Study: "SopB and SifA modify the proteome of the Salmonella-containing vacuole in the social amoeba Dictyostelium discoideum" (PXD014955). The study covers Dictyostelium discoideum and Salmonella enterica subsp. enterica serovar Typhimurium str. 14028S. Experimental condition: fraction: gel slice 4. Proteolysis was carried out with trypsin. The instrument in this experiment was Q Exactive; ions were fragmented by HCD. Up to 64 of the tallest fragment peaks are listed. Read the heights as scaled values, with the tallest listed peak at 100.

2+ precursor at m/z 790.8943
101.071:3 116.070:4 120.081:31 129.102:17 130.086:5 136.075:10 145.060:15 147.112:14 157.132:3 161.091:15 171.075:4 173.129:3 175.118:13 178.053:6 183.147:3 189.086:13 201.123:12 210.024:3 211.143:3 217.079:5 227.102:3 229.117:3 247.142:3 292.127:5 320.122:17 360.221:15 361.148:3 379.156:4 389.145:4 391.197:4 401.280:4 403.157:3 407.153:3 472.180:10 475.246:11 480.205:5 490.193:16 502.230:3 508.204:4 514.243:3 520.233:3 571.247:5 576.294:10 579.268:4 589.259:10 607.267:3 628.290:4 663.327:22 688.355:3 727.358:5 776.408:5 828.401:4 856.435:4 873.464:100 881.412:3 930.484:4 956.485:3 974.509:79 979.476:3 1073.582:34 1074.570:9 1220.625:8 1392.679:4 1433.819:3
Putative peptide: TSN[Deamidated]GFVTPLSTDNVK
Estimated confidence: almost certain, 98%
Formula: C68H109N17O26
Calculated mass: 1579.7730 Da
Mass error: +0.7 ppm
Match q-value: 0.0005
Measured neutral mass: 1579.774 Da
Order taken from the database: T1-S2, N3-F5, N13-V14
Peak identities: 147.112: y_1 +K | 360.221: y_3 +NV | 475.246: y_4 +D | 576.294: y_5 +T | 663.327: y_6 +S | 776.408: y_7 +L | 873.464: y_8 +P | 974.509: y_9 +T | 1073.582: y_10 +V | 1392.679: y_13 +N[Deamidated]GF | 189.086: b_2 +TS | 508.204: b_5 +N[Deamidated]GF | 607.267: b_6 +V | 129.102: y_1-H2O | 130.086: y_1-NH3 | 856.435: y_8-NH3 | 171.075: b_2-H2O | 490.193: b_5-H2O | 589.259: b_6-H2O | 161.091: a_2 | 480.205: a_5 | 173.129: int VT-CO | 183.147: int PL-CO | 201.123: int VT | 211.143: int PL | 217.079: int TD | 247.142: int FV | 320.122: int N[Deamidated]GF | 407.153: int SN[Deamidated]GF | 628.290: int PLSTDN | 120.081: immonium F